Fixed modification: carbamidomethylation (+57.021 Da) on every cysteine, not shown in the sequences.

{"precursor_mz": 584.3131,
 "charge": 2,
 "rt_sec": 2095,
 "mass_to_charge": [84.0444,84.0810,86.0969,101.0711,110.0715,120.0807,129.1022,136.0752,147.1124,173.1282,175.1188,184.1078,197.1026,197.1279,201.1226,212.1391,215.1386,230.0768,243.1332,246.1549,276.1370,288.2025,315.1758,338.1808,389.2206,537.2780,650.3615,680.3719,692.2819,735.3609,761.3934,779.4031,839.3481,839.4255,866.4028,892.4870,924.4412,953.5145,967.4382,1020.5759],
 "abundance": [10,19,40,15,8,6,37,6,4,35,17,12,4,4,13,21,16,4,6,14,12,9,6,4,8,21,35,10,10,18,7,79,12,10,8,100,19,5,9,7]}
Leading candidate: M[+15.9949]KLELAQYR (prob. 0.99)
Modifications: oxidation on M1; Cleavages seen: 7 of 8; Source protein: ATP synthase subunit alpha (G4VLJ0); Location: 425-433; Order taken from the database: A6-Q7
Annotation: {"84.04": "immonium E-H2O", "84.08": "immonium K-NH3", "86.10": "immonium L/I", "101.07": "immonium Q", "136.08": "immonium Y", "175.12": "y1", "212.14": "b2-CH4SO", "215.14": "LE-CO internal", "243.13": "LE internal", "276.14": "b2", "338.18": "y2", "389.22": "b3", "537.28": "y4", "650.36": "y5", "761.39": "y6-H2O", "779.40": "y6", "892.49": "y7", "1020.58": "y8"}

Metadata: Organism(s): Schistosoma mansoni. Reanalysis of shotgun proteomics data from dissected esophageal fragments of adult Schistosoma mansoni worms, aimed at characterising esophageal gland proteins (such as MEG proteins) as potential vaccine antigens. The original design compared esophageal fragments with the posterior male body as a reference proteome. The sample: material: esophageal fragment of adult worm; time: adult, 45 days after mouse infection. Proteolytic enzyme: trypsin. Instrument of acquisition: Q Exactive HF.